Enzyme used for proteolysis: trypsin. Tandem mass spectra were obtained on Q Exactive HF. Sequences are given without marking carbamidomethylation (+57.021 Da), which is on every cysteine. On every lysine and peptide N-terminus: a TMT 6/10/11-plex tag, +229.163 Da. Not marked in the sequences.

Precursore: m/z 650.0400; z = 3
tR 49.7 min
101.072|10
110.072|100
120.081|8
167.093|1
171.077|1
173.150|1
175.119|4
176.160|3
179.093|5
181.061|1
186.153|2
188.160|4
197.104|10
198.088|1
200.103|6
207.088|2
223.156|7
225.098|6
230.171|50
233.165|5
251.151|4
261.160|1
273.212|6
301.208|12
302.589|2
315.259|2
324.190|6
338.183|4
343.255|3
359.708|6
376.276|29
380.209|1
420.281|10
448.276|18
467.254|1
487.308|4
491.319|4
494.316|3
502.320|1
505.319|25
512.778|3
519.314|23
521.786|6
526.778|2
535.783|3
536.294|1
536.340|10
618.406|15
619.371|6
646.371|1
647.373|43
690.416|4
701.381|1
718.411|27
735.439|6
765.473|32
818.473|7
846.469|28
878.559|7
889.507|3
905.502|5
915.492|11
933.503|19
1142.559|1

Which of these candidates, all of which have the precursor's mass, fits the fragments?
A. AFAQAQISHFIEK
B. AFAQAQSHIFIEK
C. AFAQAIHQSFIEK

B - AFAQAQSHIFIEK. Count of matched b and y ions: 10 for A, 13 for B and 9 for C.

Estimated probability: 99%
Fragment matches:
m/z 376.28: y1
m/z 505.32: y2
m/z 618.41: y3
m/z 765.47: y4
m/z 878.56: y5
m/z 301.21: b1
m/z 448.28: b2
m/z 519.31: b3
m/z 647.37: b4
m/z 718.41: b5
m/z 846.47: b6
m/z 933.50: b7
m/z 535.78: b8^2+
m/z 487.31: y2-18
m/z 701.38: b5-17
m/z 915.49: b7-18
m/z 526.78: b8-18^2+
m/z 273.21: a1
m/z 420.28: a2
m/z 491.32: a3
m/z 690.42: a5
m/z 818.47: a6
m/z 905.50: a7
m/z 197.10: internal-SH-28
m/z 200.10: internal-AQ
m/z 207.09: internal-SH-18
m/z 223.16: internal-HI-28
m/z 225.10: internal-SH
m/z 233.17: internal-IF-28
m/z 251.15: internal-HI
m/z 261.16: internal-IF
m/z 338.18: internal-SHI
m/z 101.07: imm Q
m/z 110.07: imm H
m/z 120.08: imm F
m/z 230.17: whole tag